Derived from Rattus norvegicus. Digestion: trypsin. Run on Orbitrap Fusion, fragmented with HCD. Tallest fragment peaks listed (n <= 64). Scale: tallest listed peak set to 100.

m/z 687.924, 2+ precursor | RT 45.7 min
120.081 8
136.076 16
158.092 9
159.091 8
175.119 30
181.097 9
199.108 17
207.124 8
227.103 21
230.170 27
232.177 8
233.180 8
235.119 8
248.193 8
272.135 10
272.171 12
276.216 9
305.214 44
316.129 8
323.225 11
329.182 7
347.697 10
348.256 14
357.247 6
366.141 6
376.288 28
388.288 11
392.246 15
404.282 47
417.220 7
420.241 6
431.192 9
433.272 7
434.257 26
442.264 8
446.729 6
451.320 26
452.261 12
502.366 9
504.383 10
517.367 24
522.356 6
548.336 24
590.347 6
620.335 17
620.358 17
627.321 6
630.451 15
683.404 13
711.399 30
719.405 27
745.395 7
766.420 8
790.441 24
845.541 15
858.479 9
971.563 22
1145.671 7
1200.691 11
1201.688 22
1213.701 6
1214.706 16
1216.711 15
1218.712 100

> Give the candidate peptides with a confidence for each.
1. [TMTpro]-VILTNIQNR (confidence 99%)

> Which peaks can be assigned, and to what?
y1 at 175.119 | y3 at 417.220 | y6 at 745.395 | y7 at 858.479 | y8 at 971.563 | b1 at 404.282 | b2 at 517.367 | b3 at 630.451 | b5 at 845.541 | y1-NH3 at 158.092 | y2-NH3 at 272.135 | y5-NH3 at 627.321 | a1 at 376.288 | internal LTN at 329.182 | internal ILTN at 442.264 | whole tag at 305.214

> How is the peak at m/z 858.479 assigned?
The peak at m/z 858.479 is the ion y7, which here means the last 7 residues (LTNIQNR), charge 1+.

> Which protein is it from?
Tetratricopeptide repeat protein 7B (Ttc7b, A0A8I6A7F1), residues 193 to 201.

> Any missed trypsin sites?
None were missed.